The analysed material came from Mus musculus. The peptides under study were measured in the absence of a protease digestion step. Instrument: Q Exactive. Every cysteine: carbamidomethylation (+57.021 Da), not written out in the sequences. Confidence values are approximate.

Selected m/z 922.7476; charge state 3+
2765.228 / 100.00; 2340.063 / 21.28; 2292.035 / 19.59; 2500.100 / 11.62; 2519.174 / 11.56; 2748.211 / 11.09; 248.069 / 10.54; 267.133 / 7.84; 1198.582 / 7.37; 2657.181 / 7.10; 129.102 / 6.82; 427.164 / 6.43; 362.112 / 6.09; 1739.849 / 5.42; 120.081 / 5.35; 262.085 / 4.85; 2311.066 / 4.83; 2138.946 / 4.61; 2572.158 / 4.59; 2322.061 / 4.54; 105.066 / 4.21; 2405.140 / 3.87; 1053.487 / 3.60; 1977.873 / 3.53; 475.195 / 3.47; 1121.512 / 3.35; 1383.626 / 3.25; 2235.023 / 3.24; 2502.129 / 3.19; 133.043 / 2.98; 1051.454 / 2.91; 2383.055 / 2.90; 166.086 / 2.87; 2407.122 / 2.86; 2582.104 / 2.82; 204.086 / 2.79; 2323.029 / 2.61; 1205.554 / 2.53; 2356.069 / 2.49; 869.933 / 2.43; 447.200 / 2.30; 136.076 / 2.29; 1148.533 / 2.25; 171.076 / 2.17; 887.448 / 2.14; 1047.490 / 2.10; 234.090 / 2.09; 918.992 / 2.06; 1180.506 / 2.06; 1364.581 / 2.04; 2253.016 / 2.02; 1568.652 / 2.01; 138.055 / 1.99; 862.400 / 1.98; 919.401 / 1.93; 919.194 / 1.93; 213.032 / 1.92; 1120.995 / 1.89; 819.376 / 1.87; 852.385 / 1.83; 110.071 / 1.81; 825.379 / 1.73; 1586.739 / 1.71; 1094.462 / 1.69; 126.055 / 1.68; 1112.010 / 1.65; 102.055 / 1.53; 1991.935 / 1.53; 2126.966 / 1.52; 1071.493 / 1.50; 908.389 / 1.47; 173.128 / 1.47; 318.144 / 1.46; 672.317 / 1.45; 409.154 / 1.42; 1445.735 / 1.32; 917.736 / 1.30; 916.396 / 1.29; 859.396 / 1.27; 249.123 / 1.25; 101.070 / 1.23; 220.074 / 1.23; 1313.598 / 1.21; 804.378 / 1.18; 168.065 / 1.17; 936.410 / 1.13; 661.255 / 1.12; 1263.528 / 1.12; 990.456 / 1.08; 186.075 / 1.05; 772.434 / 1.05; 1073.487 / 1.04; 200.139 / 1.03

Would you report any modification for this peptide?
No.

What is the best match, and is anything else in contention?
SCNLGEKFDETTADGRKTETVCTF
Certainty: 99%

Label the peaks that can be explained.
y1 +F (166.086); y2 +T (267.133); y3 +C (427.164); y10 (1198.582); y11 +D (1313.598); y14 +TTA (1586.739); y17 +FDE (1977.873); y18++ +K (1053.487); y19 +E (2235.023); y20 +G (2292.035); y21 +L (2405.140); y22 +N (2519.174); b2 +SC (248.069); b3 +N (362.112); b4 +L (475.195); b6 +GE (661.255); b8 +KF (936.410); b9 +D (1051.454); b10 +E (1180.506); b14 (1568.652); b20++ (1120.995); b21 +V (2340.063); b22 +C (2500.100); y2-H2O (249.123); y3-H2O (409.154); y22-NH3 (2502.129); b8-NH3 (919.401); b11-H2O (1263.528); b12-H2O (1364.581); b20-H2O++ (1112.010); b21-H2O (2322.061); b21-NH3 (2323.029); a2 (220.074); a4 (447.200); imm E (102.055); imm F (120.081); imm C(cam) (133.043)

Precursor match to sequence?
Error in ppm: -2.3 (calculated m/z 922.7497).

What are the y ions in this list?
y1, y2, y3, y10, y11, y14, y17, y18, y19, y20, y21 and y22.

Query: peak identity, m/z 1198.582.
The ion y10 gives the peak at m/z 1198.582; it corresponds to the last 10 residues (GRKTETVCTF), charge 1+.

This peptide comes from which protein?
Fatty acid-binding protein 5 (Fabp5, Q05816), residues 66 to 89.